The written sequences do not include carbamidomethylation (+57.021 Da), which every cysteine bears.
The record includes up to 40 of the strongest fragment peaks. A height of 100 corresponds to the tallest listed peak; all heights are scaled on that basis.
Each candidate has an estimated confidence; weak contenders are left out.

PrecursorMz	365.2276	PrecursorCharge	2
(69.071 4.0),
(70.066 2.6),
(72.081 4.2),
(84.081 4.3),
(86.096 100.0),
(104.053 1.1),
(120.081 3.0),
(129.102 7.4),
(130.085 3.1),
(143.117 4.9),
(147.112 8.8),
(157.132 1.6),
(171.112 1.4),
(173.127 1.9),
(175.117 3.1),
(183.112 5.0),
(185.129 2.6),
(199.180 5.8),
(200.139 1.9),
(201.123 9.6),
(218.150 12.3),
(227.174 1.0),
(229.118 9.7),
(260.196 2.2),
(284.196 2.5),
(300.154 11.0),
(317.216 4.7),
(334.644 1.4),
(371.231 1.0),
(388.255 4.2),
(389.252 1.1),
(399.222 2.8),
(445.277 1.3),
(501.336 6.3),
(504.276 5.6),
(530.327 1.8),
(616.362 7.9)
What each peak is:
mz,ion
147.11,y1 +K
218.15,y2 +A
317.22,y3 +V
388.26,y4 +A
501.34,y5 +L
616.36,y6 +D
229.12,b2 +ID
129.10,y1-H2O
130.09,y1-NH3
200.14,y2-H2O
371.23,y4-NH3
201.12,a2
143.12,internal-AV-CO
157.13,internal-LA-CO
171.11,internal-AV
185.13,internal-LA
284.20,internal-LAV
300.15,internal-DLA
399.22,internal-DLAV
72.08,Imm-V
84.08,Imm-K-NH3
86.10,Imm-L/I
Potential peptides:
1. IDLAVAK | tentative
2. LDIAVAK | tentative
The sequence fits with Ile and with Leu.

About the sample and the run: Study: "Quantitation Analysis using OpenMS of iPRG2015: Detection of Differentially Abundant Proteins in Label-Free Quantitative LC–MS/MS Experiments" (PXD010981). Organism(s): Saccharomyces cerevisiae. Sample details: strain: S288c (ATCC 204508); material: tryptic digest of whole cells with spiked-in protein digests; spike-in mixture: sample 1. The proteins underwent trypsin digestion. The peptide ions were fragmented by HCD; the mass spectrometer was Q Exactive.